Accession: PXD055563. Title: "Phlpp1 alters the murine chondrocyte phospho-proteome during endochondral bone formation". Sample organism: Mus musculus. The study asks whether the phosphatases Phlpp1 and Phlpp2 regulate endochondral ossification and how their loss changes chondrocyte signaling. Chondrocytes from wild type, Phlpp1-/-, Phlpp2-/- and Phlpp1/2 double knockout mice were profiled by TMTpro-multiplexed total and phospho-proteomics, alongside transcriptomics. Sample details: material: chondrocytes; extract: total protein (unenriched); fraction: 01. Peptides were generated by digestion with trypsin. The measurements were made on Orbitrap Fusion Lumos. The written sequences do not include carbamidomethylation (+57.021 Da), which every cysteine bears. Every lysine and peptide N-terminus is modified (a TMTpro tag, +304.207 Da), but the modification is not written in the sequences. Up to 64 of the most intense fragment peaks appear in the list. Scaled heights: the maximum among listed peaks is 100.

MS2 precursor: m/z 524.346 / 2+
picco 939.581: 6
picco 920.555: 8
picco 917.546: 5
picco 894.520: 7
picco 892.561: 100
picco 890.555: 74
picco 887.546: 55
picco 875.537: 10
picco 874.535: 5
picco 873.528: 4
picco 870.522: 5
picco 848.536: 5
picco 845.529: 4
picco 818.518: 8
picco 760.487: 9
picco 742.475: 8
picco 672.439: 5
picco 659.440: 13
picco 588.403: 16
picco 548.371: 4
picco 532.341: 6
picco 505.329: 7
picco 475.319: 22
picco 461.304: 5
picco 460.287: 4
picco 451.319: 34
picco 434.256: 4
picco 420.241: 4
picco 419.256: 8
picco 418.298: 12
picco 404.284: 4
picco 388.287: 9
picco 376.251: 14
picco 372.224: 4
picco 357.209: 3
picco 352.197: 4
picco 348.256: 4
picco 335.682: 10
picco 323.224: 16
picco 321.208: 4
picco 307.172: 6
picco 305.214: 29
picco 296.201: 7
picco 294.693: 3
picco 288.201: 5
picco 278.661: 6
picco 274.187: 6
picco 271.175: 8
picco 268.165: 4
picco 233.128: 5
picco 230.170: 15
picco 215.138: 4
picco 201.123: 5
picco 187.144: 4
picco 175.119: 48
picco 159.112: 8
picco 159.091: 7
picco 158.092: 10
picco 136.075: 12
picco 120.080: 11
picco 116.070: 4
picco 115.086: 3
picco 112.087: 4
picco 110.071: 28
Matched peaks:
- 112.087: Imm-R-NH3
- 158.092: y1-NH3+
- 175.119: y1+
- 271.175: y2-NH3+
- 288.201: y2+
- 305.214: tag ion
- 348.256: a1+
- 372.224: y3-NH3+
- 376.251: b1+
- 460.287: y4+
- 475.319: b2+
- 588.403: b3+
- 659.440: b4+
- 672.439: y6+
- 742.475: b5-H2O+
- 760.487: b5+
Proposed peptides:
* AVIATLR	99%
Elemental formula: C41[13C]7H87N11[15N]2O12
Monoisotopic mass: 1046.6773 Da
Cleavages seen: 6 of 6
Taxon: Mus musculus
Precursor neutral mass: 1046.677 Da